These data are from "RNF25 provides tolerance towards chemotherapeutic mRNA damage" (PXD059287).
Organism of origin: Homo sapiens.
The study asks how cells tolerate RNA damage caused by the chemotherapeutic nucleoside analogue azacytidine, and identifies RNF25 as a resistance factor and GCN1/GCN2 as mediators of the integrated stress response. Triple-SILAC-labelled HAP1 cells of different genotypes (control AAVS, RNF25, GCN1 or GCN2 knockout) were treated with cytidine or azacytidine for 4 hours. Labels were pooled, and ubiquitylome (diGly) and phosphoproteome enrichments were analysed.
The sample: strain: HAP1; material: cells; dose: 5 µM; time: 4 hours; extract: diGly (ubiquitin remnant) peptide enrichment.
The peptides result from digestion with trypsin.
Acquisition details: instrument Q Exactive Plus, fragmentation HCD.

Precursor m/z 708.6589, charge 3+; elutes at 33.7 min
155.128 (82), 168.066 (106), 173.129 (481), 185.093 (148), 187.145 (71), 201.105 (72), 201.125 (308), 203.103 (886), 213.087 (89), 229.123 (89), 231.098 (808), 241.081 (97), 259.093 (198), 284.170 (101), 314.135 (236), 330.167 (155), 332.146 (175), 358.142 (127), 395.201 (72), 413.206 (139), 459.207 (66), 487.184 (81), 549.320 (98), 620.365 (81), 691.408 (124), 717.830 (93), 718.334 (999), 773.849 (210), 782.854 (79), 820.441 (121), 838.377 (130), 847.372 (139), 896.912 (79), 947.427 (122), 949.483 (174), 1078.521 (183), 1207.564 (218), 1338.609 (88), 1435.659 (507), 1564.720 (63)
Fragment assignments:
* 155.128 = y1
* 284.170 = y2
* 413.206 = y3
* 549.320 = y4
* 620.365 = y5
* 691.408 = y6
* 820.441 = y7
* 949.483 = y8
* 1078.521 = y9
* 1207.564 = y10
* 1338.609 = y11
* 1435.659 = y12
* 718.334 = y12 2+
* 1564.720 = y13
* 782.854 = y13 2+
* 847.372 = y14 2+
* 896.912 = y15 2+
* 947.427 = y16 2+
* 231.098 = b2
* 332.146 = b3
* 395.201 = y3-H2O
* 773.849 = y13-H2O 2+
* 838.377 = y14-H2O 2+
* 213.087 = b2-H2O
* 314.135 = b3-H2O
* 203.103 = a2
* 173.129 = TV-CO internal
* 201.125 = TV internal
* 241.081 = EE-H2O internal
* 259.093 = EE internal
* 330.167 = ETV internal
* 358.142 = EPM internal
* 459.207 = ETVE internal
* 487.184 = EEPM internal
Top hit: TETVEEPMEEEEAAK(+8.01)EEK(+8.01)
ID confidence: 99%
Other possibilities: none close
Share of listed intensity explained: 93%
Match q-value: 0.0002
From protein: Endoplasmin (HSP90B1, P14625)
Taxon: Homo sapiens
Neutral mass: 2122.955 Da
Order not fixed by the main ion series: T1-E2